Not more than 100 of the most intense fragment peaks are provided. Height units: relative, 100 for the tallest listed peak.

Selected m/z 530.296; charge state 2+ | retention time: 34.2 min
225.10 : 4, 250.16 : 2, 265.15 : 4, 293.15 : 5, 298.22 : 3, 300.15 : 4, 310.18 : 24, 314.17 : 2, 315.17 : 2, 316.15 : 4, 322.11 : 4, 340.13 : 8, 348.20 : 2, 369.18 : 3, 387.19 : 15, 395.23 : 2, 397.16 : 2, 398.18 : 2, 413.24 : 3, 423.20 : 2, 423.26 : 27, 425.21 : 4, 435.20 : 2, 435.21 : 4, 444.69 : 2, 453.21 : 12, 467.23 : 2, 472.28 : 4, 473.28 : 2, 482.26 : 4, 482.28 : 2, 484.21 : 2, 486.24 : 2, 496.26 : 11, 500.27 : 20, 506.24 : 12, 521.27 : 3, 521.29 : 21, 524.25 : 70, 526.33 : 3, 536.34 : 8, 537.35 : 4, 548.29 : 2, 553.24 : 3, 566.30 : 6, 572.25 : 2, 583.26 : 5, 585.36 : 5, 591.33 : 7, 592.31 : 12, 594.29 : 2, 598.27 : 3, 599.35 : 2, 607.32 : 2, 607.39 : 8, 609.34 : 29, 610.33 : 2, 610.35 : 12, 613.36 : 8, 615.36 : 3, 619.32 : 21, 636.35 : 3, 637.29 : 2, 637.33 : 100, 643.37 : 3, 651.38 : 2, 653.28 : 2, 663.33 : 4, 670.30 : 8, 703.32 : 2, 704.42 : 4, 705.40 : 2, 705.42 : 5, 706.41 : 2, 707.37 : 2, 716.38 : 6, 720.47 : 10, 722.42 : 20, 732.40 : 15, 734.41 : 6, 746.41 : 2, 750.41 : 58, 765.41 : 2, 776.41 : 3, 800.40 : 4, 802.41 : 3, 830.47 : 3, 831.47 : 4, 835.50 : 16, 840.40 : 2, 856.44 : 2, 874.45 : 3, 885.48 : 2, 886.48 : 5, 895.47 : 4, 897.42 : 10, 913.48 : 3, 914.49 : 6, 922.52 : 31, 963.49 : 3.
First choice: HSDLALLYK (0.99)
Mods: none; Formula: C49H78N12O14; Monoisotopic mass: 1058.5760 Da; Matched intensity: 68%; Cleavages seen: 8 of 8; Order not shown by the fragments: none
Matched peaks: 310.18 is y2+, 423.26 is y3+, 536.34 is y4+, 607.39 is y5+, 720.47 is y6+, 835.50 is y7+, 922.52 is y8+, 225.10 is b2+, 340.13 is b3+, 453.21 is b4+, 524.25 is b5+, 637.33 is b6+, 750.41 is b7+, 913.48 is b8+, 293.15 is y2-NH3+, 322.11 is b3-H2O+, 435.20 is b4-H2O+, 506.24 is b5-H2O+, 619.32 is b6-H2O+, 732.40 is b7-H2O+, 895.47 is b8-H2O+, 425.21 is a4+, 496.26 is a5+, 609.34 is a6+, 722.42 is a7+, 885.48 is a8+, 521.29 is precursor-H2O++, 298.22 is int(LAL), 300.15 is int(DLA), 316.15 is int(SDL), 387.19 is int(SDLA), 413.24 is int(DLAL)

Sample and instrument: In terms of species, the sample is from Adineta vaga. The sample: material: whole animal soluble protein extract. Digestion of the proteins employed trypsin. Spectra were acquired on timsTOF Pro.